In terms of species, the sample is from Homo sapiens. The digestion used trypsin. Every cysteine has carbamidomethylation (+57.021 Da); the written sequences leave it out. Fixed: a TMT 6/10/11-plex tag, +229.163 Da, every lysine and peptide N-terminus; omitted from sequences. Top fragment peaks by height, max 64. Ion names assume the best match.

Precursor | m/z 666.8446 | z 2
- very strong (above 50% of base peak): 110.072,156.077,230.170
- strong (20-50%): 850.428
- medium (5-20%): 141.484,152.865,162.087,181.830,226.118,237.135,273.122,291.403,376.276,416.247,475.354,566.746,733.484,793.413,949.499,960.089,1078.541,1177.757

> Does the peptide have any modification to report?
No, none to report.

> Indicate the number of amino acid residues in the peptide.
It has 9 residues.

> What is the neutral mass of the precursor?
1331.675 Da [(m/z − 1.00728) × 2].

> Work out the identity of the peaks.
y(1) +H 156.077; b(1) +W 416.247; b(4) +YVD 793.413; b(5) +G 850.428; b(6) +V 949.499; b(7) +E 1078.541; y(2)-H2O 237.135; H immonium 110.072; cleaved tag 230.170

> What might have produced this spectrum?
WYVDGVEVH
ID confidence: 0.99

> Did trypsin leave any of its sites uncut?
No.

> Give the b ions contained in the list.
b1, b4, b5, b6 and b7.

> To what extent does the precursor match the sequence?
The calculated m/z is 666.8429, so the error is +2.5 ppm.